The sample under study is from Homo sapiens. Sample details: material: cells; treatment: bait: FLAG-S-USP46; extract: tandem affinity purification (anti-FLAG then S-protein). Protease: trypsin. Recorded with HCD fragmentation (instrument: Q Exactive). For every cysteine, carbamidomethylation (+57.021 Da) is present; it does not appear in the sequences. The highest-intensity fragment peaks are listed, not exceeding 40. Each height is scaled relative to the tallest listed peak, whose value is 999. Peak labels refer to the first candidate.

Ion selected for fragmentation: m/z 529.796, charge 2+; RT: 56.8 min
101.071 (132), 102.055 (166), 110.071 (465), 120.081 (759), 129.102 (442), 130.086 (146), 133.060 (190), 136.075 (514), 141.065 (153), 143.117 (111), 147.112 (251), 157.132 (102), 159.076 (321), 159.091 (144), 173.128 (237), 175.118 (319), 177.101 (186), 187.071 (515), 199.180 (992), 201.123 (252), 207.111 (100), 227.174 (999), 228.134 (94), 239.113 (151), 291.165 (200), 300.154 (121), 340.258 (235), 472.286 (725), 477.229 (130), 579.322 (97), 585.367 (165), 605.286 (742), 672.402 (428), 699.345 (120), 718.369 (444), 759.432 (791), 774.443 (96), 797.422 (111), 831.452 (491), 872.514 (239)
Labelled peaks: 175.118 = y1 +R, 472.286 = y4 +PSL, 585.367 = y5 +L, 672.402 = y6 +S, 759.432 = y7 +S, 872.514 = y8 +L, 187.071 = b2 +GE, 300.154 = b3 +L, 159.076 = a2, 102.055 = E immonium
Sequence: GELSSLPSLR (near certain)
PTMs: none
Molecular formula: C45H79N13O16
Intensity explained: 29%
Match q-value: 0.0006
Organism: Homo sapiens
Neutral mass: 1057.577 Da
Cleavage: one end was not made by the enzyme